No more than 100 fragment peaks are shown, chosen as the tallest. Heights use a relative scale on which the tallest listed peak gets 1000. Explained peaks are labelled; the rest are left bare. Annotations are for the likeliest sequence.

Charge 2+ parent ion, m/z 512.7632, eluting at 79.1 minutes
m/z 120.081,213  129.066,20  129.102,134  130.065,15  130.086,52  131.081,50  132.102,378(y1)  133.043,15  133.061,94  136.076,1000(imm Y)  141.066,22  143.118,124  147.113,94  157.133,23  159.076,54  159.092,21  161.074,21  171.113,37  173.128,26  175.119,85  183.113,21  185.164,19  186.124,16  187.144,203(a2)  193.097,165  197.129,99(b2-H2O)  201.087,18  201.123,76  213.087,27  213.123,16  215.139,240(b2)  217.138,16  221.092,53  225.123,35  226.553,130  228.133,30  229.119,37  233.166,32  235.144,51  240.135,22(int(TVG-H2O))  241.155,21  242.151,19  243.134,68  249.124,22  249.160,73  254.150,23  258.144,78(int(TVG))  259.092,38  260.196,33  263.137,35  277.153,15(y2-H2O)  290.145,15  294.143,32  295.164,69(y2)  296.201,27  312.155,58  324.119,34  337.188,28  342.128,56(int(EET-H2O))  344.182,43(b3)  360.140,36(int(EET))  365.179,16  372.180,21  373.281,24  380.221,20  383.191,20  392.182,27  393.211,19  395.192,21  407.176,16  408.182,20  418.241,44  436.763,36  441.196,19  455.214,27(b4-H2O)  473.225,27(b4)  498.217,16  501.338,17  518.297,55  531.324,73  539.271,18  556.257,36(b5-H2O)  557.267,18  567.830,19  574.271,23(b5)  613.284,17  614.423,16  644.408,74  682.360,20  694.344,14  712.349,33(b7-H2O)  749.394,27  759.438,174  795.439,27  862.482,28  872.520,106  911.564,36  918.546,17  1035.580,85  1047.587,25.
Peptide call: TLEETVGYL [98%]
Mods: none; Monoisotopic mass: 1023.5124 Da; Error: -0.6 ppm; Backbone bonds with an ion: 6 of 8; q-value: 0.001; Precursor neutral mass: 1023.512 Da; Termini: one end was not made by the enzyme; Order not fixed by the main ion series: T1-L2, V6-G7

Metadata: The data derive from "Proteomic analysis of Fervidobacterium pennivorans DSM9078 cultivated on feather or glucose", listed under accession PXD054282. Source organism: Fervidobacterium pennivorans DSM 9078. The sample: strain: DSM 9078; genome: CP003260. Enzyme: trypsin. Note that the instrument was Orbitrap Exploris 480.